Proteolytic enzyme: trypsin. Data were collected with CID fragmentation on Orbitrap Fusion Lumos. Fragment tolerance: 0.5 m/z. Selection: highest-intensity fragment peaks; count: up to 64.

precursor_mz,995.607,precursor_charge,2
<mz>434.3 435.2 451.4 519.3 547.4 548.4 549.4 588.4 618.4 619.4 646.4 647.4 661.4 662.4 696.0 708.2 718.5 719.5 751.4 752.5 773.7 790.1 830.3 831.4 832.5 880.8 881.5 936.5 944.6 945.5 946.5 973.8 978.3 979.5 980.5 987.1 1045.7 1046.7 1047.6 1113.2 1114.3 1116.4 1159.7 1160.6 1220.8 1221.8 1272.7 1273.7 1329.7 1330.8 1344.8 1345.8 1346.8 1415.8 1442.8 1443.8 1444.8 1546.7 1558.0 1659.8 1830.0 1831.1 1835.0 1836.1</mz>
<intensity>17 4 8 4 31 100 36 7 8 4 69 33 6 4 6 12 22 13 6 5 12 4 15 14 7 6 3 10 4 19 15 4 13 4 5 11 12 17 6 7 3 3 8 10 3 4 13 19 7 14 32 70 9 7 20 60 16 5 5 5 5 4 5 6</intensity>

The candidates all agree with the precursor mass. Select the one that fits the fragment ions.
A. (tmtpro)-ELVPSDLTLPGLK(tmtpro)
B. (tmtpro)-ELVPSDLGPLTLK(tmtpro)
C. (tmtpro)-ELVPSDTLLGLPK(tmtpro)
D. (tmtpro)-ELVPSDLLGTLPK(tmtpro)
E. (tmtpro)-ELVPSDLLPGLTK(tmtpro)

Answer: C
Matched b and y ions per candidate: 14 for A, 10 for B, 20 for C, 14 for D and 10 for E.

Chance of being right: 0.99
Assignments: y(2) (548.4), b(3) (646.4), y(11) (1443.8), y(2) isotope (549.4), b(3) isotope (647.4), y(10) (1344.8), b(2) (547.4), y(4) (718.5), b(11) (1442.8), b(6) (945.5), b(7) (1046.7), b(1) (434.3), y(11) isotope (1444.8), b(5) (830.3), y(4) isotope (719.5), b(9) (1272.7), y(7) (1045.7), y(8) (1160.6), y(1) (451.4), a(3) (618.4), b(8) (1159.7), b(10) (1329.7), y(3) (661.4), b(7) isotope (1047.6), a(2) (519.3), b(1) isotope (435.2), y(6) (944.6)